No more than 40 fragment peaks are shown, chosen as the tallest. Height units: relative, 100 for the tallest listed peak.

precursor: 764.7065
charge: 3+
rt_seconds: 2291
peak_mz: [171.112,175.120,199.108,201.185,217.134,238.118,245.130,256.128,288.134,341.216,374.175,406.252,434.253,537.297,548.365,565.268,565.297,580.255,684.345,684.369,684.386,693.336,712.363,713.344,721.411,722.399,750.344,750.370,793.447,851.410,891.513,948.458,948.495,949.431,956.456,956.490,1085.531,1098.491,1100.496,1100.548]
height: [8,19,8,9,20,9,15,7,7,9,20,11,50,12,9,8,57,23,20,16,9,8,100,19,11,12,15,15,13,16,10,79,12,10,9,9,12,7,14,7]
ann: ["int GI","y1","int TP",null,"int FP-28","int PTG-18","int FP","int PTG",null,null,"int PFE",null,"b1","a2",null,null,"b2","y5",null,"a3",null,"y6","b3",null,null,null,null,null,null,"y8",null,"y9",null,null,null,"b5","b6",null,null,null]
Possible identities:
#1 [iTRAQ8plex]-EMFPFEASTPTGISASC[Carbamidomethyl]R 0.90
Molecular formula: C92[13C]7H154N25[15N]O32S2
Calculated monoisotopic mass: 2291.0869 Da
Mass error: +4.7 ppm
Share of listed intensity explained: 67%
Bonds covered: 10 of 17
Measured neutral mass: 2291.098 Da
Stretches of unproven order: P4-F5, A7-T9, T11-G12, S14-C17

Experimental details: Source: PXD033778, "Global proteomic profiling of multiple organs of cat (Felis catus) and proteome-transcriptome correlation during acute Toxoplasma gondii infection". Sample species: Felis catus. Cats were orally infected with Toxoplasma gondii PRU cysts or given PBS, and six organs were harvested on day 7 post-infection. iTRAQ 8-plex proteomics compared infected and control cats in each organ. Sample conditions: time: 7 days post-infection. Protease for the digest: trypsin. The instrument in this experiment was TripleTOF 5600.